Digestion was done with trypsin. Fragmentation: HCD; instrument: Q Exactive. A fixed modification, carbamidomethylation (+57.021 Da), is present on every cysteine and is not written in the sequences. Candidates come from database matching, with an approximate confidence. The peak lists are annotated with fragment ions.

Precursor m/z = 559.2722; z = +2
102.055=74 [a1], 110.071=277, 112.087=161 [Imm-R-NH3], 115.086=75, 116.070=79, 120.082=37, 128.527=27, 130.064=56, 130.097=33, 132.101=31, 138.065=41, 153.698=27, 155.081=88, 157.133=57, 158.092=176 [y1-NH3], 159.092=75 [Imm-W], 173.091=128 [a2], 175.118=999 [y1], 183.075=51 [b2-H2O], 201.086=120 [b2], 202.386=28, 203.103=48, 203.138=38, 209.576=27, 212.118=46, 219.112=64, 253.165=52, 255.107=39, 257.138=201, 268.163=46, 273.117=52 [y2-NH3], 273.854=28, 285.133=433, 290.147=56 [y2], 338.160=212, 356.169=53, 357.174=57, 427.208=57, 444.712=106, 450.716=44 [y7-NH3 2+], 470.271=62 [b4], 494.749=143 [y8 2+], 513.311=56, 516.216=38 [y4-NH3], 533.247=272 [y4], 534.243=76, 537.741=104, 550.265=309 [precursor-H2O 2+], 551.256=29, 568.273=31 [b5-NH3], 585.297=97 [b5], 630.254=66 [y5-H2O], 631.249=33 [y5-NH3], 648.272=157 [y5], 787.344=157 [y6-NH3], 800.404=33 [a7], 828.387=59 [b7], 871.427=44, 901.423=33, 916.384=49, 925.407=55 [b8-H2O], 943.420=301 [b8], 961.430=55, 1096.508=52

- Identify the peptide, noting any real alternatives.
  - EAIRDGWDR | 99%